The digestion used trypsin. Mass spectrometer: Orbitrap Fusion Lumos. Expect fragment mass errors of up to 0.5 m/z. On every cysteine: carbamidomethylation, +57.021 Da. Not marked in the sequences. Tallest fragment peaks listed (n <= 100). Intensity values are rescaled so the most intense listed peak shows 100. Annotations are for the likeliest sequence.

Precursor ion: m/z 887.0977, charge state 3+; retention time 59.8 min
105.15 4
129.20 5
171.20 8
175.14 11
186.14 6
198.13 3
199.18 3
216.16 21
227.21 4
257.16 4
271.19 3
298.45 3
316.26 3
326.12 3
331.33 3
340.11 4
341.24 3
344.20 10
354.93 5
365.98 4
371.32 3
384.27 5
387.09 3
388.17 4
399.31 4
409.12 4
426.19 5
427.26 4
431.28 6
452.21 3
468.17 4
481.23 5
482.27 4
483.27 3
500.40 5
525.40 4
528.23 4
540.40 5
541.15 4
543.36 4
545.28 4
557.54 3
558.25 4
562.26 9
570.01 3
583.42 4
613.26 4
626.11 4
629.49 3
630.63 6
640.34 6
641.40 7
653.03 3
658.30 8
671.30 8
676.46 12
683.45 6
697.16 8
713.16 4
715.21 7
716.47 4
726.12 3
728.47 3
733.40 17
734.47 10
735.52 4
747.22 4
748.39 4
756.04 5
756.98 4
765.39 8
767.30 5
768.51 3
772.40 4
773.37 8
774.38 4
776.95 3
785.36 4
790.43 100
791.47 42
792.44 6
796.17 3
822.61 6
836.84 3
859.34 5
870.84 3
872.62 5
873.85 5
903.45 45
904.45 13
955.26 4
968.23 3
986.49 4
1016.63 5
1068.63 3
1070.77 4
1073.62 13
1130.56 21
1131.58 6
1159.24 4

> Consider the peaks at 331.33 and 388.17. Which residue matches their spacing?
With a residue mass of 57.02, glycine (G) matches the gap of 56.84.

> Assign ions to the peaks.
y1 +R = 175.14, y3 +GV = 331.33, y4 +G = 388.17, y6 +SS = 562.26, y7 +N = 676.46, y8 +G = 733.40, y9 +G = 790.43, y10 +L = 903.45, y11 +L = 1016.63, y12 +G = 1073.62, y13 +G = 1130.56, b2 +SQ = 216.16, b3 +Q = 344.20, b4 +S = 431.28, b10 = 859.34, b19++ = 765.39, y2-NH3 = 257.16, y9-NH3 = 773.37, b2-H2O = 198.13, b7-H2O = 640.34, b7 or y7-H2O = 658.30, y8 M+1 = 734.47, y9-NH3 M+1 = 774.38, y9 M+1 = 791.47, y10 M+1 = 904.45, y13 M+1 = 1131.58

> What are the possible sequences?
SQQSGGLGGSGGLGGGSNAGGLLGGNSSGGVR 99%

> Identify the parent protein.
Uncharacterized protein (SPN3US_0078, G5DEH1), residues 107 to 138.